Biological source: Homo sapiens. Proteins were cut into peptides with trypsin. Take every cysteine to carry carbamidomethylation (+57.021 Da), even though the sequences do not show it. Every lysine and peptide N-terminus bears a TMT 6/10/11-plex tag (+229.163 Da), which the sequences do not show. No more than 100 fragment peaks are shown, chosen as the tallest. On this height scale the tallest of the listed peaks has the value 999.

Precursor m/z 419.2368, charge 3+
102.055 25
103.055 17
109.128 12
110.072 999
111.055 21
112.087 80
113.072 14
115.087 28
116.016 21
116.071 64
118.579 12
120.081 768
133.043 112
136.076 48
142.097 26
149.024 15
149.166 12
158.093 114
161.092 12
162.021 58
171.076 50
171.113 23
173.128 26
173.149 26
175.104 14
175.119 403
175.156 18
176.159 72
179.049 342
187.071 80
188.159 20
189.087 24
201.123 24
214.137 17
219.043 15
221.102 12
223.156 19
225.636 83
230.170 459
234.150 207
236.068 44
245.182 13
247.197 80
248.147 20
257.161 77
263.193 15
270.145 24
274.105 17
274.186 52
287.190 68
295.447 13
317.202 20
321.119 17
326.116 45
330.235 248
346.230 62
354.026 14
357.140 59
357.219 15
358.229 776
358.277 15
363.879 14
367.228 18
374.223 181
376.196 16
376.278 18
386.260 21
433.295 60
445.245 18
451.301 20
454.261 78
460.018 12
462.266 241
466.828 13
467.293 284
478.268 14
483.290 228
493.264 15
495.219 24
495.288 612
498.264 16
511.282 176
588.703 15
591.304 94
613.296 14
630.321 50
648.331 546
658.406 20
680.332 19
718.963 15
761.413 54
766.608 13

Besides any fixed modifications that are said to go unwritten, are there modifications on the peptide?
No modification to report.

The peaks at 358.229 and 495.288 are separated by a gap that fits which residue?
Here the gap is 137.059, a match for histidine (H) with its residue mass of 137.059.

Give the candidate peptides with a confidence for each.
QHLGESTVR
Assignment confidence: confident
Lower-ranked matches: -

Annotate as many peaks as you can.
175.119 (y1), 274.186 (y2), 462.266 (y4), 591.304 (y5), 648.331 (y6), 761.413 (y7), 358.229 (b1), 495.288 (b2), 248.147 (b2++), 158.093 (y1-NH3), 257.161 (y2-NH3), 357.219 (y3-H2O), 445.245 (y4-NH3), 630.321 (y6-H2O), 330.235 (a1), 467.293 (a2), 161.092 (internal ST-CO), 171.076 (internal ST-H2O), 171.113 (internal LG), 173.128 (internal TV-CO), 187.071 (internal GE), 189.087 (internal ST), 201.123 (internal TV), 274.105 (internal GES), 102.055 (imm. E), 110.072 (imm. H), 112.087 (imm. R-NH3), 230.170 (tag ion)

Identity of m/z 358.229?
The ion observed at m/z 358.229 is b1. It represents the first residue (Q), charge 1+.

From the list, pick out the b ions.
b1 and b2.